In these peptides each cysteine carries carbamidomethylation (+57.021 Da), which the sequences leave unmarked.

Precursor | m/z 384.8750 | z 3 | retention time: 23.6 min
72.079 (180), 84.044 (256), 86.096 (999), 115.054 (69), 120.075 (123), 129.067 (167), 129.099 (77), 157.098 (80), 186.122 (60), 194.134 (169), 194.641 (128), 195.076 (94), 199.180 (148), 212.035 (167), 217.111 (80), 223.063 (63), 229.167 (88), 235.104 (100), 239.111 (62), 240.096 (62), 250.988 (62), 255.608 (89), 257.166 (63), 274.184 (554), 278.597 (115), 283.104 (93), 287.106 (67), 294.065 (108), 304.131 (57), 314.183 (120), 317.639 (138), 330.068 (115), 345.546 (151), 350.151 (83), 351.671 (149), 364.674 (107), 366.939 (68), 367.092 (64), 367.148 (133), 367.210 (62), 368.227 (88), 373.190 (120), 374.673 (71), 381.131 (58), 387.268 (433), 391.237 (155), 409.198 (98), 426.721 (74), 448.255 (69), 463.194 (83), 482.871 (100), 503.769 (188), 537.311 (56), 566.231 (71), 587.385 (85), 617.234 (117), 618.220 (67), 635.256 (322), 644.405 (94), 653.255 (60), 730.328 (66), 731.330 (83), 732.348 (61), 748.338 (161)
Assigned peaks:
86.096  immonium L/I
274.184  y2
387.268  y3
635.256  b6-H2O
84.044  immonium E-H2O
503.769  y9-NH3++
72.079  immonium V
748.338  b7-H2O
391.237  y7++
644.405  y6
587.385  y5
374.673  b7-H2O++
566.231  b5
448.255  y8++
257.166  y2-NH3
240.096  b2-H2O
653.255  b6
ID: EQNHGSLLVR
Chance of being right: 99%
Mods: none | Elemental formula: C48H81N17O16 | Calculated monoisotopic mass: 1151.6047 Da | Error: -1.3 ppm | Intensity explained: 46% | Bonds covered: 7 of 9 | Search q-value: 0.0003 | Measured neutral mass: 1151.603 Da

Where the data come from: The sample derives from Morus alba. Sample details: material: suspension culture cells; extract: total protein, phenol extraction, tryptic digest. Digest: trypsin. The peptide ions were fragmented by CID; the mass spectrometer was 6550 iFunnel Q-TOF LC/MS.